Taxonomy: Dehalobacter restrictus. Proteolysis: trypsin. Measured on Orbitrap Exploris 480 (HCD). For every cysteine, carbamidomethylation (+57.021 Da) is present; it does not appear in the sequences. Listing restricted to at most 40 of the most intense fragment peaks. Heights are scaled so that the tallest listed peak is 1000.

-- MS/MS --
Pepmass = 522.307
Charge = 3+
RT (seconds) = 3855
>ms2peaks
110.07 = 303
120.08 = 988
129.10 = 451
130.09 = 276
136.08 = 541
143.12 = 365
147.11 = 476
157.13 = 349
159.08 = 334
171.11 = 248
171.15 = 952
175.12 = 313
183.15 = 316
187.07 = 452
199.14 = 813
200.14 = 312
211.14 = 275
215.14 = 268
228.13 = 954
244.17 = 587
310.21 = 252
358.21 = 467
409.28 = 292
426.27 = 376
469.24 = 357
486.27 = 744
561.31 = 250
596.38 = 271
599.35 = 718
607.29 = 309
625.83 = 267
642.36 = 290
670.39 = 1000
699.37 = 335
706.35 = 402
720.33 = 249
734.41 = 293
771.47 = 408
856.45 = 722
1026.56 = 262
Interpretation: VVINIGLGEAIQNPK (0.99)
Modified residues: none; Molecular formula: C70H121N19O21; Monoisotopic mass: 1563.8984 Da; Bond coverage: 11 of 14; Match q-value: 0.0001; Protein match: Large ribosomal subunit protein uL5 (rplE, A0A857DH85); Protein positions: 34-48; Species: Dehalobacter restrictus
Fragment matches: 670.39 = y_6 | 228.13 = internal IN | 171.15 = a_2 | 199.14 = b_2 | 486.27 = y_4 | 856.45 = y_8 | 599.35 = y_5 | 244.17 = y_2 | 147.11 = y_1 | 358.21 = y_3 | 187.07 = internal GE | 129.10 = y_1-18 | 426.27 = b_4 | 143.12 = internal IG-28 | 469.24 = y_4-17 | 159.08 = internal GE-28 | 200.14 = internal IN-28 | 130.09 = y_1-17 | 596.38 = b_6 | 1026.56 = y_10 | 561.31 = y_11-18^2+ | 171.11 = internal IG